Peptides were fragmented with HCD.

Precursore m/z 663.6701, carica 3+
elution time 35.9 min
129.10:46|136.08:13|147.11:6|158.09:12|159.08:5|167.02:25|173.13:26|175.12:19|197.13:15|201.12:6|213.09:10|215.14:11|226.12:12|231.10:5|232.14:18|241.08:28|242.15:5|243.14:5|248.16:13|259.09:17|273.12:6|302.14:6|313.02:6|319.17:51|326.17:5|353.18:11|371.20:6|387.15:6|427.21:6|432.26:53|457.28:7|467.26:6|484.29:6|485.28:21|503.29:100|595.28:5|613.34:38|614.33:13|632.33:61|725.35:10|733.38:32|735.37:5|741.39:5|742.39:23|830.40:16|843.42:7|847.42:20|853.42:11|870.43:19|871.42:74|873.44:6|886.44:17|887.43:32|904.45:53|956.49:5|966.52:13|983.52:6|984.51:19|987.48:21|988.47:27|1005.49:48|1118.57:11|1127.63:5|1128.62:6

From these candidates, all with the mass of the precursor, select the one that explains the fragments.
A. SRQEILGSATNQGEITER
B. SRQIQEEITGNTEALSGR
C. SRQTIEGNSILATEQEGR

Answer: B
A count of matched b and y ions gives 4 for A, 18 for B and 4 for C.

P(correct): 99%
Matched peaks: 158.09 (y1-NH3); 159.08 (internal TG); 173.13 (internal LS-CO); 175.12 (y1); 197.13 (internal IT-H2O); 201.12 (internal LS); 213.09 (internal TE-H2O); 215.14 (internal IT); 231.10 (internal TE); 232.14 (y2); 241.08 (internal EE-H2O); 242.15 (internal QI); 243.14 (b4++); 259.09 (internal EE); 273.12 (internal TGN); 302.14 (y3-NH3); 319.17 (y3); 387.15 (internal QEE); 427.21 (b7-H2O++); 432.26 (y4); 457.28 (a4); 485.28 (b4); 503.29 (y5); 613.34 (b5); 614.33 (y6-H2O); 632.33 (y6); 725.35 (b6-NH3); 733.38 (y7); 742.39 (b6); 830.40 (y8-NH3); 843.42 (a7); 847.42 (y8); 853.42 (b7-H2O); 870.43 (b16-H2O++); 871.42 (b7); 873.44 (y16++); 886.44 (y9-H2O); 887.43 (y9-NH3); 904.45 (y9); 984.51 (b8); 987.48 (y10-H2O); 988.47 (y10-NH3); 1005.49 (y10); 1118.57 (y11)